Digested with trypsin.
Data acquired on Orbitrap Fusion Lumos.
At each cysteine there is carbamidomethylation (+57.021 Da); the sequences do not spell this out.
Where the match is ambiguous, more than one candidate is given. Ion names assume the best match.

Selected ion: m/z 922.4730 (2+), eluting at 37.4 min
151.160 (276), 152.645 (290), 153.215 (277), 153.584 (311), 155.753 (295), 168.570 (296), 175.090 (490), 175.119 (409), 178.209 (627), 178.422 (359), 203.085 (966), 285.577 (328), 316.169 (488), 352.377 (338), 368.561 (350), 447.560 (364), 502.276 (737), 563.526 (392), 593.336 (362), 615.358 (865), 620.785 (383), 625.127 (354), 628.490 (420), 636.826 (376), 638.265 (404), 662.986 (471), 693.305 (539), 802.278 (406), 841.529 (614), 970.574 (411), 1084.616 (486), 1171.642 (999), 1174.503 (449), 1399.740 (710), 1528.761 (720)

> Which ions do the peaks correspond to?
175.090	a2
175.119	y1
203.085	b2
316.169	b3
502.276	y4
615.358	y5
841.529	y7
970.574	y8
1084.616	y9
1171.642	y10
1399.740	y12
1528.761	y13

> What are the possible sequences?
{"MALENNSNELLLNVNR": 0.99}

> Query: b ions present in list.
b2 and b3.

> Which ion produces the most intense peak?
The annotation at m/z 1171.642 is y10, which stands for the last 10 residues (SNELLLNVNR), charge 1+.

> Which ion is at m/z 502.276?
The identity of the m/z 502.276 peak is y4: the last 4 residues (NVNR), charge 1+.